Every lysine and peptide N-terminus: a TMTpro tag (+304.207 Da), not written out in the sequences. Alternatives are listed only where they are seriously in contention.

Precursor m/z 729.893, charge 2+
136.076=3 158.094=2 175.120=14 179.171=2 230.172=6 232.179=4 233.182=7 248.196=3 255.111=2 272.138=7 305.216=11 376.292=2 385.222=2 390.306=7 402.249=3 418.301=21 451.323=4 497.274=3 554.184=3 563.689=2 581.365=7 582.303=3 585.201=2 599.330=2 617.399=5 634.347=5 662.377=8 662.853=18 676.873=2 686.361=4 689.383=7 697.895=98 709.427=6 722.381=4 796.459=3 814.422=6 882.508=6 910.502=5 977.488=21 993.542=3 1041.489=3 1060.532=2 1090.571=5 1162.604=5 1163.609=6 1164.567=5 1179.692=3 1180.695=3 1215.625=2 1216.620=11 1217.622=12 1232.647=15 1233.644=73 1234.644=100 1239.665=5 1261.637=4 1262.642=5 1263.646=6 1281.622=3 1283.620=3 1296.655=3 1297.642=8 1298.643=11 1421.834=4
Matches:
1. IYQSNM[+15.9949]LNR	fairly confident
Chemical formula: C56[13C]7H104N16[15N]2O19S
Monoisotopic mass: 1457.7621 Da
Explained intensity: 38%
Backbone bonds with an ion: 7 of 8
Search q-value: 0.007
From protein: Glutamate receptor ionotropic, NMDA 2B (Grin2b, Q01097)
Neutral mass: 1457.771 Da
What each peak is:
136.076=3 [Imm-Y] 158.094=2 [y1-NH3] 175.120=14 [y1] 179.171=2 [?] 230.172=6 [?] 232.179=4 [?] 233.182=7 [?] 248.196=3 [?] 255.111=2 [?] 272.138=7 [y2-NH3] 305.216=11 [whole tag] 376.292=2 [?] 385.222=2 [y3-NH3] 390.306=7 [a1] 402.249=3 [y3] 418.301=21 [b1] 451.323=4 [?] 497.274=3 [?] 554.184=3 [?] 563.689=2 [?] 581.365=7 [b2] 582.303=3 [?] 585.201=2 [?] 599.330=2 [y5-CH4SO] 617.399=5 [?] 634.347=5 [?] 662.377=8 [?] 662.853=18 [?] 676.873=2 [?] 686.361=4 [y6-CH4SO] 689.383=7 [?] 697.895=98 [parent-CH4SO^2] 709.427=6 [b3] 722.381=4 [?] 796.459=3 [b4] 814.422=6 [y7-CH4SO] 882.508=6 [a5] 910.502=5 [b5] 977.488=21 [y8-CH4SO] 993.542=3 [b6-CH4SO] 1041.489=3 [y8] 1060.532=2 [?] 1090.571=5 [?] 1162.604=5 [?] 1163.609=6 [?] 1164.567=5 [?] 1179.692=3 [?] 1180.695=3 [?] 1215.625=2 [?] 1216.620=11 [?] 1217.622=12 [?] 1232.647=15 [?] 1233.644=73 [?] 1234.644=100 [?] 1239.665=5 [?] 1261.637=4 [?] 1262.642=5 [?] 1263.646=6 [?] 1281.622=3 [?] 1283.620=3 [?] 1296.655=3 [?] 1297.642=8 [?] 1298.643=11 [?] 1421.834=4 [?]

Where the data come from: Source species: Mus musculus. Hippocampal tissue fractions run on short gels, in-gel trypsin digestion, TMT18-plex labelling, pooled, basic pH RP fractionation, nano C18 90 min gradient LC-MS/MS on Orbitrap Exploris 480, data-dependent HCD. Recorded for this sample: run type: fraction series; material: hippocampus; fraction: 1. For digestion, trypsin was used. Tandem mass spectra were obtained on Orbitrap Exploris 480 by means of HCD fragmentation.